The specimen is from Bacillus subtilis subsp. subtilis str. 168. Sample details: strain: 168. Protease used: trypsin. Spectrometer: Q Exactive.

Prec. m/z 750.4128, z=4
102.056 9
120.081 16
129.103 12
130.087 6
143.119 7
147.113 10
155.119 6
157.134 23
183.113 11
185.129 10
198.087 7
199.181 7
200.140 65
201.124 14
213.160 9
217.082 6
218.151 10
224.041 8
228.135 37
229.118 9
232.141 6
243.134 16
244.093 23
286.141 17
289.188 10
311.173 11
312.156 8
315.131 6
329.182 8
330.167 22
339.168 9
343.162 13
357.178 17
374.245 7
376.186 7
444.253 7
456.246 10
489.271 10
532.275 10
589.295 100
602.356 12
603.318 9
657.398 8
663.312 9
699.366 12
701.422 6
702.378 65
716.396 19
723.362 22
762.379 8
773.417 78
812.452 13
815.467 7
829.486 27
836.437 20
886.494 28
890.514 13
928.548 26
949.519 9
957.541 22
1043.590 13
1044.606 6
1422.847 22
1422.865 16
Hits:
#1 NLDLFLLVITDILENDSLALAIGNEAAK: almost certain
Monoisotopic mass: 2997.6274 Da
Precursor error: -1.8 ppm
Matched intensity: 77%
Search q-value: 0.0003
Species: Bacillus subtilis
Precursor neutral mass: 2997.622 Da
Order not fixed by the main ion series: N1-L2, I9-L18, N24-E25
Marked peaks:
102.056 9 immonium E
120.081 16 immonium F
129.103 12 y1-H2O
130.087 6 y1-NH3
143.119 7 n/a
147.113 10 y1
155.119 6 n/a
157.134 23 int LA-CO
183.113 11 n/a
185.129 10 int LA
198.087 7 n/a
199.181 7 n/a
200.140 65 a2
201.124 14 y2-NH3
213.160 9 int LV
217.082 6 int TD
218.151 10 y2
224.041 8 n/a
228.135 37 b2
229.118 9 int LD
232.141 6 n/a
243.134 16 int LE
244.093 23 int EN
286.141 17 y6-H2O²⁺
289.188 10 y3
311.173 11 n/a
312.156 8 int ITD-H2O
315.131 6 int NEA
329.182 8 n/a
330.167 22 int ITD
339.168 9 int LEN-H2O
343.162 13 b3
357.178 17 int LEN
374.245 7 int LFL
376.186 7 int DLF
444.253 7 n/a
456.246 10 b4
489.271 10 int LDLF
532.275 10 y5
589.295 100 y6
602.356 12 n/a
603.318 9 b5
657.398 8 n/a
663.312 9 n/a
699.366 12 b6-NH3
701.422 6 n/a
702.378 65 y7
716.396 19 b6
723.362 22 n/a
762.379 8 n/a
773.417 78 y8
812.452 13 b7-NH3
815.467 7 n/a
829.486 27 b7
836.437 20 n/a
886.494 28 y9
890.514 13 n/a
928.548 26 b8
949.519 9 n/a
957.541 22 y10
1043.590 13 n/a
1044.606 6 n/a
1422.847 22 n/a
1422.865 16 n/a